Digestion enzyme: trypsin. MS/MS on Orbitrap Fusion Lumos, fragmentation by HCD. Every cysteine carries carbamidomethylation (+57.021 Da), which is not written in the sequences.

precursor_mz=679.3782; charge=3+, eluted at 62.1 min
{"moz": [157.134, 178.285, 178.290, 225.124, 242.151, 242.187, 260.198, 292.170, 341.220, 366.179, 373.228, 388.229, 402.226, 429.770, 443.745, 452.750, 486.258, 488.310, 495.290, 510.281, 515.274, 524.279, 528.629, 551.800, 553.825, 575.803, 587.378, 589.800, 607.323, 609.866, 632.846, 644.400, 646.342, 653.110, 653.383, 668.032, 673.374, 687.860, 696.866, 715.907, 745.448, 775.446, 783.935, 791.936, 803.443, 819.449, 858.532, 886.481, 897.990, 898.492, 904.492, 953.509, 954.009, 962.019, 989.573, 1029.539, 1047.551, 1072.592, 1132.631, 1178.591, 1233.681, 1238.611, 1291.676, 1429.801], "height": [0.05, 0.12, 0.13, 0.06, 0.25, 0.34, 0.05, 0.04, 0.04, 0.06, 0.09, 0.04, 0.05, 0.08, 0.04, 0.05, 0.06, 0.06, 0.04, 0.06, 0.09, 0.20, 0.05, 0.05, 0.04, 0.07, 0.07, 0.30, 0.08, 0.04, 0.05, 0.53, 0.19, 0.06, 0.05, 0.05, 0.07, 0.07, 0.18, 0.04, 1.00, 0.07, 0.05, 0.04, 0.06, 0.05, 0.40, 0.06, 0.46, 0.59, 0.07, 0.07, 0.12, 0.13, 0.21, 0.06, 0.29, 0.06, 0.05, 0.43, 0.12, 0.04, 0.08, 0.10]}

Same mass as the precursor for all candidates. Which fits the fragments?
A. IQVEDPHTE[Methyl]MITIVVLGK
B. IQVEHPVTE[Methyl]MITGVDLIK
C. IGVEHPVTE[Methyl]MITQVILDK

B, namely IQVEHPVTE[Methyl]MITGVDLIK. Series b and y, matched ions: 5 for A, 30 for B and 4 for C.

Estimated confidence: highly likely, 90%
Explained peaks: 225.124 is b2-NH3, 242.151 is b2, 242.187 is y2-H2O, 260.198 is y2, 341.220 is b3, 366.179 is VEH internal, 373.228 is y7^2+, 402.226 is b7^2+, 429.770 is y8^2+, 443.745 is b8-H2O^2+, 452.750 is b8^2+, 488.310 is y4, 495.290 is y9^2+, 515.274 is b9-H2O^2+, 524.279 is b9^2+, 587.378 is y5, 589.800 is b10^2+, 607.323 is b5, 644.400 is y6, 646.342 is b11^2+, 673.374 is prec-H2O^3+, 687.860 is b12-H2O^2+, 696.866 is b12^2+, 745.448 is y7, 775.446 is a7, 783.935 is y14^2+, 803.443 is b7, 858.532 is y8, 886.481 is b8-H2O, 897.990 is y16^2+, 898.492 is y16^2+ iso1, 904.492 is b8, 953.509 is y17-NH3^2+, 954.009 is y17-NH3^2+ iso1, 962.019 is y17^2+, 989.573 is y9, 1029.539 is b9-H2O, 1047.551 is b9, 1132.631 is y10, 1178.591 is b10, 1233.681 is y11, 1291.676 is b11, 1429.801 is y13